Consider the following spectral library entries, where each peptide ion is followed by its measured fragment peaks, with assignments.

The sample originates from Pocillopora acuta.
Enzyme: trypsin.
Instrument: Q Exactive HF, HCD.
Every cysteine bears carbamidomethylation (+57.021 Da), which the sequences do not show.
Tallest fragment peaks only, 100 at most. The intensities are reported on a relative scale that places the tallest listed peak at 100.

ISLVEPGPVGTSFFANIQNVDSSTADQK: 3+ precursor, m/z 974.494
#1 201.123 [62.7] <b2>
#2 215.139 [27.5]
#3 219.150 [38.7]
#4 228.134 [53.2]
#5 229.117 [39.0]
#6 242.149 [47.0]
#7 243.134 [26.6]
#8 245.076 [51.3]
#9 251.069 [26.9]
#10 258.145 [32.0] <y2-NH3>
#11 263.106 [73.9]
#12 275.170 [30.2] <y2>
#13 284.196 [35.6]
#14 296.196 [63.3] <b3-H2O>
#15 319.140 [41.4]
#16 341.219 [45.7]
#17 355.236 [27.6]
#18 358.161 [55.8]
#19 390.199 [27.4] <y3>
#20 391.201 [40.5]
#21 411.224 [27.5]
#22 429.235 [50.1] <internal-SLVE>
#23 461.238 [29.9] <y4>
#24 517.282 [28.7]
#25 542.325 [35.7] <b5>
#26 562.285 [27.9] <y5>
#27 667.286 [27.8]
#28 736.346 [48.0] <y7>
#29 766.359 [30.2]
#30 825.904 [38.6]
#31 826.408 [49.6]
#32 851.372 [100.0] <y8>
#33 853.392 [26.6]
#34 860.420 [29.0]
#35 865.447 [29.0]
#36 874.467 [47.8]
#37 883.421 [27.1]
#38 897.413 [35.9]
#39 913.501 [43.3]
#40 933.457 [29.1]
#41 939.484 [27.8]
#42 943.489 [38.6]
#43 950.440 [56.0] <y9>
#44 954.469 [28.1]
#45 956.480 [34.0]
#46 956.962 [36.6]
#47 957.454 [56.0]
#48 959.494 [83.0]
#49 962.479 [32.0]
#50 965.493 [29.8]
#51 999.543 [30.8]
#52 1010.516 [27.7]
#53 1013.495 [53.2]
#54 1018.490 [31.3]
#55 1048.483 [30.8]
#56 1060.541 [35.7]
#57 1064.486 [96.6] <y10>
#58 1067.515 [27.1]
#59 1069.517 [42.3]
#60 1075.525 [57.2]
#61 1087.019 [28.0]
#62 1105.581 [31.0]
#63 1138.568 [28.5]
#64 1141.592 [31.7]
#65 1143.566 [30.0]
#66 1144.568 [34.1]
#67 1160.072 [31.3]
#68 1160.575 [56.8]
#69 1168.557 [34.0]
#70 1169.597 [29.5]
#71 1172.569 [78.0]
#72 1175.522 [68.6] <y11-NH3>
#73 1182.557 [34.9]
#74 1188.605 [50.6]
#75 1190.585 [39.8] <y23²⁺>
#76 1191.068 [32.0]
#77 1192.548 [71.2] <y11>
#78 1201.666 [60.9]
#79 1206.587 [43.8]
#80 1226.653 [28.0]
#81 1233.590 [31.8]
#82 1237.593 [29.4]
#83 1239.602 [26.9]
#84 1246.614 [36.7]
#85 1247.619 [41.2]
#86 1280.106 [28.5]
#87 1283.621 [28.7]
#88 1284.686 [32.1] <b13>
#89 1285.650 [31.2]
#90 1286.622 [29.1]
#91 1287.629 [31.8] <y12-H2O>
#92 1305.624 [46.9] <y12>
#93 1322.641 [28.2]
#94 1337.633 [46.9]
#95 1338.098 [33.6]
#96 1415.814 [44.4]
#97 1416.795 [27.0]
#98 1419.666 [27.7] <y13>
#99 1435.673 [30.0]
#100 1468.802 [38.5]
Est. probability: 0.90